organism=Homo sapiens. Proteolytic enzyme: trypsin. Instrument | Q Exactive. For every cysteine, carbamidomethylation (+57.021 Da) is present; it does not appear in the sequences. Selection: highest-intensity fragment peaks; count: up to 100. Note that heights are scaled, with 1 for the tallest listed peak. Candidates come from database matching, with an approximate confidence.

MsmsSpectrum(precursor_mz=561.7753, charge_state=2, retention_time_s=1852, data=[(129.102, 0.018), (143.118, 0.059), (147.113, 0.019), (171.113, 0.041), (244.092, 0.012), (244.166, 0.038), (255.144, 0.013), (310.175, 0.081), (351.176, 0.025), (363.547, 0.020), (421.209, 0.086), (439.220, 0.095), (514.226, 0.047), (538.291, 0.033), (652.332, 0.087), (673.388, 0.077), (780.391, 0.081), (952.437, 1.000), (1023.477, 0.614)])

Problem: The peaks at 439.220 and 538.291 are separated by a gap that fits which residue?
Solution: It works out to 99.071, which fits valine (V) (residue mass 99.068).

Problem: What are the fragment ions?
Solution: 147.113 (y1); 310.175 (y2); 439.220 (y3); 538.291 (y4); 652.332 (y5); 780.391 (y6); 952.437 (y8); 1023.477 (y9); 171.113 (b2); 129.102 (y1-18); 421.209 (y3-18); 143.118 (a2); 244.092 (int(DQ))

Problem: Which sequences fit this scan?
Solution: VAGDQNVEYK (prob. 0.99)

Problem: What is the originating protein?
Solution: Four and a half LIM domains protein 1 (FHL1, Q13642), residues 109 to 118.

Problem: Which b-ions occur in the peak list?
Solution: b2.

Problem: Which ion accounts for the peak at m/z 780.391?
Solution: The ion at m/z 780.391 is y6, corresponding to the last 6 residues (QNVEYK), charge 1+.

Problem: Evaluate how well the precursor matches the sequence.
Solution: Taking 561.7749 as the calculated m/z, the error equals +0.7 ppm.